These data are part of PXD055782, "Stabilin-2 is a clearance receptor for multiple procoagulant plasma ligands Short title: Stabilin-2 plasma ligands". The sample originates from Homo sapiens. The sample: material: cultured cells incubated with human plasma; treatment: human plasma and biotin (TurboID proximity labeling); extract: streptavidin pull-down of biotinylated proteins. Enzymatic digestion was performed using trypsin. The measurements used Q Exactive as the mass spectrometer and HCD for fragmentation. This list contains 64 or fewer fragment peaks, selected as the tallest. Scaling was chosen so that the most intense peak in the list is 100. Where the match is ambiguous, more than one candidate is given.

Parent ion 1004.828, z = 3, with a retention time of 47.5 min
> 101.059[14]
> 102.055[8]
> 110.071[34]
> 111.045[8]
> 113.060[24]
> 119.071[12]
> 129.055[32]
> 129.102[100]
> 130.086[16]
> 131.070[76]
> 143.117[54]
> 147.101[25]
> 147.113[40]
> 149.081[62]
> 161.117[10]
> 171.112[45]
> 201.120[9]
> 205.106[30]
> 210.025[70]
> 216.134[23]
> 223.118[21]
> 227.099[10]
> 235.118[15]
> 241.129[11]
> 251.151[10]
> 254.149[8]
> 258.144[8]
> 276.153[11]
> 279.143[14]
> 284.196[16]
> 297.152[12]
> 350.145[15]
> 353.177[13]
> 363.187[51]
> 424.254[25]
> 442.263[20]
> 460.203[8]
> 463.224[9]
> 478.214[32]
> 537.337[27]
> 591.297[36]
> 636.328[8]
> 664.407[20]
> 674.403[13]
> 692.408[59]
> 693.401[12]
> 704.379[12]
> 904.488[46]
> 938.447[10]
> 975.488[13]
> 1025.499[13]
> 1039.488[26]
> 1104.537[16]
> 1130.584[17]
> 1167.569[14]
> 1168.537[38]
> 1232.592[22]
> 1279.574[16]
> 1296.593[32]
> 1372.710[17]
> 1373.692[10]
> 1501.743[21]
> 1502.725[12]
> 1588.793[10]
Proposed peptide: AVLGTIHPDPEIEESKQETSM(ox)ILDSEK
Certainty: confident, 99%
Share of listed intensity explained: 62%
Bond coverage: 19 of 26
Species: Homo sapiens
Observed mass: 3011.462 Da
Order not shown by the fragments: A1-V2, G4-T5, I6-H7, P8-D9, P10-E11, I12-E13, S20-M21
Fragment matches:
102.055	Imm-E
110.071	Imm-H
129.102	y_1-18
130.086	y_1-17
143.117	a_2
147.113	y_1
171.112	b_2
216.134	int SK
235.118	int HP
251.151	int IH
258.144	y_2-18
276.153	y_2
284.196	b_3
350.145	int HPD
363.187	y_3
424.254	b_5-18
442.263	b_5
460.203	y_4-18
478.214	y_4
537.337	b_6-18
591.297	y_5
674.403	b_7-18
692.408	b_7
704.379	y_6
904.488	b_9
938.447	y_8
1039.488	y_9
1104.537	y_10-64
1130.584	b_11
1168.537	y_10
1232.592	y_11-64
1279.574	y_11-17
1296.593	y_11
1372.710	b_13
1501.743	b_14
1588.793	b_15